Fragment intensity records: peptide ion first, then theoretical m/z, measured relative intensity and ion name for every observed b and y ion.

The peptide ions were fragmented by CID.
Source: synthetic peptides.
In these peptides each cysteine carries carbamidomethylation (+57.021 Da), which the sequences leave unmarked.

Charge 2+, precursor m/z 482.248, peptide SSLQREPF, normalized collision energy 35
1. 166.086=25 y1
2. 175.071=5 b2
3. 263.139=85 y2
4. 288.155=7 b3
5. 351.182=18 b6^2
6. 392.182=13 y3
7. 395.216=83 y6^2
8. 399.709=32 b7^2
9. 416.214=12 b4
10. 438.732=12 y7^2
11. 548.283=33 y4
12. 572.315=15 b5
13. 676.341=47 y5
14. 701.358=100 b6
15. 789.425=13 y6
16. 798.410=33 b7

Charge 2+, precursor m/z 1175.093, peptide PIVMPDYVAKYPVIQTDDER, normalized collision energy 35
1. 419.188=5 y3
2. 441.253=7 b4
3. 538.306=1 b5
4. 618.299=2 y10^2
5. 635.263=8 y5
6. 639.334=1 b11^2
7. 653.333=6 b6
8. 687.860=1 b12^2
9. 717.865=3 y12^2
10. 737.394=1 b13^2
11. 763.322=5 y6
12. 767.399=1 y13^2
13. 793.936=2 b14^2
14. 816.396=7 b7
15. 848.931=1 y14^2
16. 857.965=2 b15^2
17. 876.406=11 y7
18. 906.444=4 y15^2
19. 908.489=2 b16^2
20. 915.464=15 b8
21. 954.971=37 y16^2
22. 966.003=4 b17^2
23. 975.474=7 y8
24. 986.502=15 b9
25. 1020.491=21 y17^2
26. 1023.516=3 b18^2
27. 1070.025=23 y18^2
28. 1072.527=100 y9
29. 1088.038=2 b19^2
30. 1114.597=17 b10
31. 1126.567=13 y19^2
32. 1235.590=67 y10
33. 1277.660=42 b11
34. 1363.685=26 y11
35. 1434.722=44 y12
36. 1473.781=9 b13
37. 1533.791=16 y13
38. 1586.865=8 b14
39. 1696.854=28 y14
40. 1714.924=6 b15
41. 1811.881=2 y15
42. 1815.971=2 b16
43. 1908.934=53 y16
44. 1930.998=11 b17

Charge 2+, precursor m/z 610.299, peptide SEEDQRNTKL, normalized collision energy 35
1. 217.082=38 b2
2. 260.197=12 y2
3. 346.124=12 b3
4. 361.245=5 y3
5. 380.227=20 y6^2
6. 437.741=17 y7^2
7. 461.151=47 b4
8. 475.287=14 y4
9. 480.704=11 b8^2
10. 502.262=82 y8^2
11. 544.752=47 b9^2
12. 566.783=11 y9^2
13. 589.210=11 b5
14. 631.389=14 y5
15. 745.311=17 b6
16. 759.447=86 y6
17. 859.354=30 b7
18. 874.474=13 y7
19. 960.402=100 b8
20. 1003.517=16 y8
21. 1088.497=3 b9

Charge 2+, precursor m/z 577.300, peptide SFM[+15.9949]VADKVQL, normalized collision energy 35
1. 235.108=1 b2
2. 260.160=6 y2
3. 359.229=1 y3
4. 382.143=4 b3
5. 398.189=1 b7^2
6. 447.723=10 b8^2
7. 460.250=18 y8^2
8. 481.212=8 b4
9. 487.324=4 y4
10. 511.752=100 b9^2
11. 533.784=5 y9^2
12. 552.249=8 b5
13. 602.351=7 y5
14. 667.276=4 b6
15. 673.388=10 y6
16. 772.456=8 y7
17. 795.371=7 b7
18. 894.439=29 b8
19. 919.492=3 y8
20. 1022.498=6 b9

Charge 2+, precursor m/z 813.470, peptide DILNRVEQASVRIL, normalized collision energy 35
1. 401.287=2 y3
2. 500.355=2 y4
3. 585.851=3 y10^2
4. 587.388=4 y5
5. 612.346=4 b5
6. 613.330=1 b11^2
7. 642.873=3 y11^2
8. 658.425=4 y6
9. 691.381=29 b12^2
10. 699.415=11 y12^2
11. 711.415=3 b6
12. 747.923=8 b13^2
13. 755.957=100 y13^2
14. 786.483=14 y7
15. 840.457=12 b7
16. 915.526=7 y8
17. 968.516=3 b8
18. 1014.594=8 y9
19. 1039.553=4 b9
20. 1126.585=3 b10
21. 1225.654=4 b11

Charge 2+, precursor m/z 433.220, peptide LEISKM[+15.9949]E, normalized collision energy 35
1. 243.134=57 b2
2. 295.096=2 y2
3. 312.157=4 y5^2
4. 356.218=8 b3
5. 376.678=6 y6^2
6. 423.191=4 y3
7. 443.250=1 b4
8. 510.223=28 y4
9. 571.345=1 b5
10. 623.307=100 y5
11. 718.380=2 b6
12. 752.349=4 y6

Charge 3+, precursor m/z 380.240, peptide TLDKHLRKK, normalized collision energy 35
1. 147.113=4 y1
2. 215.139=18 b2
3. 272.700=4 y4^2
4. 275.208=2 y2
5. 330.166=6 b3
6. 341.230=18 y5^2
7. 405.277=24 y6^2
8. 432.756=2 b7^2
9. 462.791=100 y7^2
10. 496.804=31 b8^2
11. 519.333=16 y8^2
12. 681.452=6 y5

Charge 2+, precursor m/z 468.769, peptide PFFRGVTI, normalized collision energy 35
1. 233.150=36 y2
2. 245.128=24 b2
3. 274.653=1 b4^2
4. 352.698=21 b6^2
5. 389.239=14 y4
6. 392.197=2 b3
7. 403.221=100 b7^2
8. 545.341=8 y5
9. 548.298=8 b4
10. 605.319=2 b5
11. 692.409=98 y6
12. 704.388=73 b6
13. 805.436=30 b7
14. 839.477=26 y7